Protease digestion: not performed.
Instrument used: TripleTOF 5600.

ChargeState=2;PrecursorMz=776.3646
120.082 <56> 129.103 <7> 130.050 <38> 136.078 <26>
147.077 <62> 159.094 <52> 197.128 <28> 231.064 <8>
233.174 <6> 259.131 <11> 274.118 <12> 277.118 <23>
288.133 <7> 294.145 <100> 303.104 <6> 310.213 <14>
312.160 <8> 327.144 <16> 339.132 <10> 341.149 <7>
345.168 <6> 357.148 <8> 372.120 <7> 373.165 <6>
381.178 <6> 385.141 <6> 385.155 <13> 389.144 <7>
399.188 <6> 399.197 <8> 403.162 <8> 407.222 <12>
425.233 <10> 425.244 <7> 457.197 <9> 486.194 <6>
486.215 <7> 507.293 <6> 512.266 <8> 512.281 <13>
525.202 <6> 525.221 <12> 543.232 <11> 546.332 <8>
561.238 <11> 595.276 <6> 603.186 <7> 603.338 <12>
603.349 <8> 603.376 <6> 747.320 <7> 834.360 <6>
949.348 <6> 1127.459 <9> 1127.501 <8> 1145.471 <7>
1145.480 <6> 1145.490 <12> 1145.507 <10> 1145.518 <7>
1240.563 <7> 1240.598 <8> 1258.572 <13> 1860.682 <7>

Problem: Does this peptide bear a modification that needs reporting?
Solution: No modifications to list.

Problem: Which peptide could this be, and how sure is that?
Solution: GTWSEWSDPVIFQ
Chance of being right: 0.99
Next best: -

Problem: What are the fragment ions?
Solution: 120.08: immonium F | 130.05: y1-NH3 | 147.08: y1 | 159.09: immonium W | 197.13: int. PV | 274.12: int. WS | 277.12: y2-NH3 | 288.13: int. TW | 294.15: y2 | 310.21: int. PVI | 312.16: int. DPV | 327.14: b3-H2O | 345.17: b3 | 385.16: int. WSE-H2O | 389.14: int. WSD | 399.19: int. SDPV | 403.16: int. WSE | 407.22: y3 | 425.24: int. DPVI | 486.19: int. WSDP | 543.23: b5-H2O | 561.24: b5 | 603.35: y5 | 747.32: b6 | 834.36: b7 | 949.35: b8 | 1127.46: b10-H2O | 1145.49: b10 | 1240.56: b11-H2O | 1258.57: b11